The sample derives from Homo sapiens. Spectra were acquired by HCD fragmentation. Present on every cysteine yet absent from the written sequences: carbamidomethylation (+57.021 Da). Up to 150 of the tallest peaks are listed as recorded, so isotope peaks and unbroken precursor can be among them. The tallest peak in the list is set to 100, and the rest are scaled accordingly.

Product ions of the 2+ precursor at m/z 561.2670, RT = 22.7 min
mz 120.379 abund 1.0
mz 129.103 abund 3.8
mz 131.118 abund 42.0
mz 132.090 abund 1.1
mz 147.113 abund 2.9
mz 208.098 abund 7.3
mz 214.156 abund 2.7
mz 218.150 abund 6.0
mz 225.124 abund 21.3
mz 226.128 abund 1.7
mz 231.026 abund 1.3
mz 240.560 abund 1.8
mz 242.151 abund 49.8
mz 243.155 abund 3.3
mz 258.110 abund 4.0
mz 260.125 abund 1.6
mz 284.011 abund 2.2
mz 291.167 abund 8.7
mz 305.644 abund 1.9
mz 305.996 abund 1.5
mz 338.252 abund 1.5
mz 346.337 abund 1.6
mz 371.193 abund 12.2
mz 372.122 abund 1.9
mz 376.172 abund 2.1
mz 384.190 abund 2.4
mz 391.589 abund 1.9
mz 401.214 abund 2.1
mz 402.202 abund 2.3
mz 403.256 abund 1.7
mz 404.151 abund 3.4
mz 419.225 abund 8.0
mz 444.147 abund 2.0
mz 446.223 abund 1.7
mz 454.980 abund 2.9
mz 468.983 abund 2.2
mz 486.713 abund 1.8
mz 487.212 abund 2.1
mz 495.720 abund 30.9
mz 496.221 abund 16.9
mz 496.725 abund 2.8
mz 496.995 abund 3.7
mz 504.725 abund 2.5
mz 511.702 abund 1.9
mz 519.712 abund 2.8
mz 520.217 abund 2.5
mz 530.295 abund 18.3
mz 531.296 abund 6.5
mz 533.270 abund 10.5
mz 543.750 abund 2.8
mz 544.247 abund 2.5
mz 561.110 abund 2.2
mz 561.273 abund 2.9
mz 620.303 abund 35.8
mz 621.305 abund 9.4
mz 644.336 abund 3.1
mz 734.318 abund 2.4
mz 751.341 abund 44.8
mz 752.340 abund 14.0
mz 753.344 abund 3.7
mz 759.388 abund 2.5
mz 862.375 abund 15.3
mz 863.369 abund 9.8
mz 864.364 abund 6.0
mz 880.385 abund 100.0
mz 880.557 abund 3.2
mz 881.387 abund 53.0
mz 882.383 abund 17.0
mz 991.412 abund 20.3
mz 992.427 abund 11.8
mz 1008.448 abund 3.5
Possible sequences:
1. LQEMSNQGSK, 99%
Modified residues: none
Chemical formula: C44H76N14O18S
Share of listed intensity explained: 74%
Cleavages seen: 8 of 9
From protein: Clusterin (CLU, P10909)
Species: Homo sapiens
Precursor neutral mass: 1120.519 Da
Fragment ions: 880.39 (y8), 881.39 (y8 iso1), 242.15 (b2), 751.34 (y7), 620.30 (y6), 495.72 (y9-H2O²⁺), 225.12 (b2-NH3), 991.41 (y9-NH3), 882.38 (y8 iso2), 496.22 (y9-H2O²⁺ iso1), 862.38 (y8-H2O), 752.34 (y7 iso1), 371.19 (b3), 533.27 (y5), 621.31 (y6 iso1), 291.17 (y3), 419.23 (y4), 258.11 (int QE), 129.10 (y1-H2O), 753.34 (y7 iso2), 1008.45 (y9), 243.16 (b2 iso1), 147.11 (y1), 496.73 (y9-H2O²⁺ iso2), 214.16 (a2), 504.73 (y9²⁺), 734.32 (y7-NH3), 402.20 (y4-NH3), 401.21 (y4-H2O), 376.17 (y7²⁺), 226.13 (b2-NH3 iso1)